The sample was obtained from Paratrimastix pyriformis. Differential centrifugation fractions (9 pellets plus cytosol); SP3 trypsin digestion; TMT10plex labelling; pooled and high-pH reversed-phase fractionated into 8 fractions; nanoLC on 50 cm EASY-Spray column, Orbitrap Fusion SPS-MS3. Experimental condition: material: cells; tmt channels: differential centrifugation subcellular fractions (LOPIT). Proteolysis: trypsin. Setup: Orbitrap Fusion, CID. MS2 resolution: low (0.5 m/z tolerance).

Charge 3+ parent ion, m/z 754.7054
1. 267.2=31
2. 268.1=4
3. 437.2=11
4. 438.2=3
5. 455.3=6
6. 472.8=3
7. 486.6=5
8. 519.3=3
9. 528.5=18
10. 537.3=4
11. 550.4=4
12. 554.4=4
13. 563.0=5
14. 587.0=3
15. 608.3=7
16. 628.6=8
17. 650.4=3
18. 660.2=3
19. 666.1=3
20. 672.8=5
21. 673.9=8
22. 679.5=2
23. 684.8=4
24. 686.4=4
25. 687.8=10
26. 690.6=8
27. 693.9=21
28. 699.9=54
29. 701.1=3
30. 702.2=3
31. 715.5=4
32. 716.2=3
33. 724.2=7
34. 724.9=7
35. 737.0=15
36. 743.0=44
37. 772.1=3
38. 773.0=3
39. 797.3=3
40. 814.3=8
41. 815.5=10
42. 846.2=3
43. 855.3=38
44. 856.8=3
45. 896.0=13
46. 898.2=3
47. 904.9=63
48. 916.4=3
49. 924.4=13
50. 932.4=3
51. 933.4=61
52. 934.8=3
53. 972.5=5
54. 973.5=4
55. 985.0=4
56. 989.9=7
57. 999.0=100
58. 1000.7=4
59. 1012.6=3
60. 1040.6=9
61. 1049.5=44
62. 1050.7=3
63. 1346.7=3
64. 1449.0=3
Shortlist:
- [TMT6plex]-IEDVQGTTC[Carbamidomethyl]LTNFVGMTF (90%)
Mods: a TMT 6/10/11-plex tag on the N-terminus and carbamidomethylation on C9
Calculated monoisotopic mass: 2261.0911 Da
Precursor error: +1.4 ppm
Share of listed intensity explained: 44%
Backbone bonds with an ion: 9 of 17
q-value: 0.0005
Peptide ends: one end was not made by the enzyme
Residues whose order the peaks leave open: I1-V4, Q5-T7, T8-L10, N12-F13
Ions assigned:
267.2  y2
437.2  y4-H2O
438.2  y4-H2O iso1
455.3  y4
528.5  b8-H2O++
554.4  y5
673.9  b10++
686.4  b4
815.5  y7
855.3  b13++
904.9  b14++
916.4  y8
924.4  b15-H2O++ or b15-NH3++
933.4  b15++
972.5  b7
973.5  b7 iso1
1049.5  b17++
1346.7  b10